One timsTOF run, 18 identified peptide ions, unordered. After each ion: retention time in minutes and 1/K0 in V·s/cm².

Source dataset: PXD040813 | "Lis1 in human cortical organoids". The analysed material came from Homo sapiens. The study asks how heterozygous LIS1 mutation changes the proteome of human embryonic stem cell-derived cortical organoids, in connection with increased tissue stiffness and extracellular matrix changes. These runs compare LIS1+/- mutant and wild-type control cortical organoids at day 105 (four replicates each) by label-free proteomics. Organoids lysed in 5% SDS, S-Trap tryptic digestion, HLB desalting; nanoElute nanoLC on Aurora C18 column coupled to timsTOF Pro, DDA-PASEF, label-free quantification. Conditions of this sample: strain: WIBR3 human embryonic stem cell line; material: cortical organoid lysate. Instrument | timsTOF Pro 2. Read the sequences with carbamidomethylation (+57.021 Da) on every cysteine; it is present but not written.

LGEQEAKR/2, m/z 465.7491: 1.1 min, 1/K0 0.781
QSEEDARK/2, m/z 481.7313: 6.4 min, 1/K0 0.789
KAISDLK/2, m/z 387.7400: 4.5 min, 1/K0 0.723
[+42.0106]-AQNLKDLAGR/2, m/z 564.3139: 36.0 min, 1/K0 0.865
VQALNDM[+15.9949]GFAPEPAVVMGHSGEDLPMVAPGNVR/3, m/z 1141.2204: 68.5 min, 1/K0 1.064
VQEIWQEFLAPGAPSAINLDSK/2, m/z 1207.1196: 85.1 min, 1/K0 1.228
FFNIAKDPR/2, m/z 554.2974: 30.9 min, 1/K0 0.869
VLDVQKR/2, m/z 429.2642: 6.4 min, 1/K0 0.780
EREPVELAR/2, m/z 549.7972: 14.5 min, 1/K0 0.857
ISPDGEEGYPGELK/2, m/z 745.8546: 35.2 min, 1/K0 0.969
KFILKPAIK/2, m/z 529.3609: 25.2 min, 1/K0 0.894
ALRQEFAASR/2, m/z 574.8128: 12.5 min, 1/K0 0.871
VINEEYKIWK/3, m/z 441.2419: 36.7 min, 1/K0 0.739
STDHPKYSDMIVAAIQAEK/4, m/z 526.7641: 58.6 min, 1/K0 0.806
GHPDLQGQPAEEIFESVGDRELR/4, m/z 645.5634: 58.8 min, 1/K0 0.871
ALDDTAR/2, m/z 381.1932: 4.7 min, 1/K0 0.719
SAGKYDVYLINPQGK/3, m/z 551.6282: 40.3 min, 1/K0 0.832
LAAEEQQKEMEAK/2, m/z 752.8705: 10.9 min, 1/K0 1.011